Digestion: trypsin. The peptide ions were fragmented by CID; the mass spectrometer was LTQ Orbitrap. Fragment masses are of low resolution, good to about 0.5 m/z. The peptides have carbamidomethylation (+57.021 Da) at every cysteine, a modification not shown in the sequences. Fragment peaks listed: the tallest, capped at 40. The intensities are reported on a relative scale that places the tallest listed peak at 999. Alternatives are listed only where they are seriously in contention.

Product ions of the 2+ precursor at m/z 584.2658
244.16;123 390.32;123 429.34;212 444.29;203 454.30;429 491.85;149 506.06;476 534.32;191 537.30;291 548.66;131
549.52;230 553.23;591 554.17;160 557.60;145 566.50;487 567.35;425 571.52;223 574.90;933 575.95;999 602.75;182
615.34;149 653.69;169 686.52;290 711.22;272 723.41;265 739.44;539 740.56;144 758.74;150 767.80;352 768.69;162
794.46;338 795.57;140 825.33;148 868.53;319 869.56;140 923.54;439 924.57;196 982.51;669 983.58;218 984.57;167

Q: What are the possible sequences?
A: NANEWVCFK
Confidence: very high

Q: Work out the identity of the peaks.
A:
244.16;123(none) 390.32;123(none) 429.34;212(b4) 444.29;203(none) 454.30;429(y3) 491.85;149(y7^2) 506.06;476(none) 534.32;191(none) 537.30;291(none) 548.66;131(none)
549.52;230(none) 553.23;591(y4) 554.17;160(y4 isotope) 557.60;145(none) 566.50;487(none) 567.35;425(none) 571.52;223(none) 574.90;933(none) 575.95;999(none) 602.75;182(none)
615.34;149(b5) 653.69;169(none) 686.52;290(none) 711.22;272(none) 723.41;265(none) 739.44;539(y5) 740.56;144(y5 isotope) 758.74;150(none) 767.80;352(none) 768.69;162(none)
794.46;338(none) 795.57;140(none) 825.33;148(none) 868.53;319(y6) 869.56;140(y6 isotope) 923.54;439(none) 924.57;196(none) 982.51;669(y7) 983.58;218(y7 isotope) 984.57;167(none)